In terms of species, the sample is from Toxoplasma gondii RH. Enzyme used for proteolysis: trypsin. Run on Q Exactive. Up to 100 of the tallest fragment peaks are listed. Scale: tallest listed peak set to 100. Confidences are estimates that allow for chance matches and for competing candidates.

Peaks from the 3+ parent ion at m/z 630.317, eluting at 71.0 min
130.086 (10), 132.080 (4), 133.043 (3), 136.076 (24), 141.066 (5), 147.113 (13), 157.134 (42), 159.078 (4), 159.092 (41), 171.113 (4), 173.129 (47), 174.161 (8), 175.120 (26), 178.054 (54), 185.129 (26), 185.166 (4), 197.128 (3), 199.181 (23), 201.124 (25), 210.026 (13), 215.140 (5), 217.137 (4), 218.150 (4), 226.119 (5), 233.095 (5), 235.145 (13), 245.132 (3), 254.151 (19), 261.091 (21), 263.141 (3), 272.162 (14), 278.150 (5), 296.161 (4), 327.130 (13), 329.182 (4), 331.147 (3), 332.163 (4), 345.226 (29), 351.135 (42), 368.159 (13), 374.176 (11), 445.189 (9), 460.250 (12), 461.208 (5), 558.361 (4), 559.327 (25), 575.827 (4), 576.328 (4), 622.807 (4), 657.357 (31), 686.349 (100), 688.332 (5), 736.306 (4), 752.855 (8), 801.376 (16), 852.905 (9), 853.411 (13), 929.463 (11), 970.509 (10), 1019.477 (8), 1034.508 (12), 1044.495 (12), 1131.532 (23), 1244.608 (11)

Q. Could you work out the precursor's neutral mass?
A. Evaluating 3 × (m/z − 1.00728) gives 1887.929 Da.

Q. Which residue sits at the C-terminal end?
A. Arginine (R)

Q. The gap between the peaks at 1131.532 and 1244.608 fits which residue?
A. Gap of 113.076 observed, consistent with residue mass 113.084 for leucine or isoleucine (L/I).

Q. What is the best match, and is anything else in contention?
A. LASLMELSDKDPEDAVR
Certainty: 0.99

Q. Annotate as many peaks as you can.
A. 157.134: a2 | 175.120: y1 | 185.129: b2 | 254.151: b3-H2O | 272.162: b3 | 332.163: internal SLM | 345.226: y3 | 374.176: internal LME | 460.250: y4 | 461.208: internal SLME | 622.807: y11²⁺ | 686.349: y6 | 752.855: y13²⁺ | 801.376: y7 | 852.905: y15²⁺ | 853.411: y15²⁺ 13C | 929.463: y8 | 1044.495: y9 | 1131.532: y10 | 1244.608: y11
Probably mixed in: C[Carbamidomethyl]GINYQPPTVVPGGDLAK, charge 3, m/z 629.32; its peaks: 147.113: y1 | 218.150: y2 | 331.147: b3 | 445.189: b4 | 657.357: y7 | 736.306: b6